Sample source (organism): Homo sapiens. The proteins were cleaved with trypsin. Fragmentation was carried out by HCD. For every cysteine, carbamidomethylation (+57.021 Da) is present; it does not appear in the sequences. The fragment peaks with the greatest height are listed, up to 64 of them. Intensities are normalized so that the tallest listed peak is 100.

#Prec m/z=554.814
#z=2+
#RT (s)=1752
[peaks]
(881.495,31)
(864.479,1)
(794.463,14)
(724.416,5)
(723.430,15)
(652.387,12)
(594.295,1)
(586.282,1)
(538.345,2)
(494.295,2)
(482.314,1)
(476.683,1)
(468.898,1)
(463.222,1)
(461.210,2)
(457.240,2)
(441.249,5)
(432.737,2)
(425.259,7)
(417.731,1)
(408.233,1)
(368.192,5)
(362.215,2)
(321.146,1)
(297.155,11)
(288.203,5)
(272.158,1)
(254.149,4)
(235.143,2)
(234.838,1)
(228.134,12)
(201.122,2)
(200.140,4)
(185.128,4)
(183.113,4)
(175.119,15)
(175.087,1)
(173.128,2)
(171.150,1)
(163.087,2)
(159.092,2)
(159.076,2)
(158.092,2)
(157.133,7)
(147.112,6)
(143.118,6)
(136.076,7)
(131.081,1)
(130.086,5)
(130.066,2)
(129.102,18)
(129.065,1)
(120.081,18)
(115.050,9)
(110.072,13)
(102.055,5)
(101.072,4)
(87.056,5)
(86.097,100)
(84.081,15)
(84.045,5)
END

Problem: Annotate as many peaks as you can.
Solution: 175.119 [y1 +R], 288.203 [y2 +L], 425.259 [y3 +H], 538.345 [y4 +L], 652.387 [y5 +N], 723.430 [y6 +A], 362.215 [y6^2+], 794.463 [y7 +A], 881.495 [y8 +S], 441.249 [y8^2+], 115.050 [b1 +[Carbamyl]-A], 228.134 [b2 +I], 457.240 [b5 +SAA], 158.092 [y1-NH3], 408.233 [y3-NH3], 432.737 [y8-NH3^2+], 297.155 [b3-H2O], 368.192 [b4-H2O], 87.056 [a1], 200.140 [a2], 131.081 [SA-CO internal], 159.076 [SA internal], 173.128 [IS-CO internal], 183.113 [IS-H2O internal], 201.122 [IS internal], 254.149 [ISA-H2O internal], 272.158 [ISA internal], 86.097 [immonium L/I], 110.072 [immonium H]

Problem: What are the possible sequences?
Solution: [Carbamyl]-AISAANLHLR
Assignment confidence: firm, 99%